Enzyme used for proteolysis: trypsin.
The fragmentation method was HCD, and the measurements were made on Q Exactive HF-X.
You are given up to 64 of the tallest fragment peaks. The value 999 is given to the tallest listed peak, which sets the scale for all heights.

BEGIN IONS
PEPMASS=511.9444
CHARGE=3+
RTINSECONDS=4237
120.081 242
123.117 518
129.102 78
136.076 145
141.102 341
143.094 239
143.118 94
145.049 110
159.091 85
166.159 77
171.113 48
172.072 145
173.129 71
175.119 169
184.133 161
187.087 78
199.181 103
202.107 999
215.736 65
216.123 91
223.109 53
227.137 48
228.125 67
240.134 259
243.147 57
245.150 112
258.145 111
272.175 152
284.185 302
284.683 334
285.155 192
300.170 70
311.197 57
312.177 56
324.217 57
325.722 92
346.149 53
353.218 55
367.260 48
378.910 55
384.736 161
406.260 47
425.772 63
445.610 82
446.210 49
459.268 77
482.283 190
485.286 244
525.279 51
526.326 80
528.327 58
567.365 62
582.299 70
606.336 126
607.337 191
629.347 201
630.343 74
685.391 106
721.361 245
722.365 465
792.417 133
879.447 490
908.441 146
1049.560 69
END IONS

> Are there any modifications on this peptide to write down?
Nope.

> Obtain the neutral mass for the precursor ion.
1532.811 Da = 3 × (m/z − 1.00728).

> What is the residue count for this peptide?
Length: 14 residues.

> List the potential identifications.
GSILNGISYFGLHR
Estimated probability: 0.99

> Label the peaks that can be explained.
175.119 -> y1; 312.177 -> y2; 482.283 -> y4; 629.347 -> y5; 792.417 -> y6; 879.447 -> y7; 1049.560 -> y9; 525.279 -> y9^2; 582.299 -> y10^2; 258.145 -> b3; 240.134 -> b3-18; 353.218 -> b4-18; 285.155 -> internal LNG; 120.081 -> F immonium; 136.076 -> Y immonium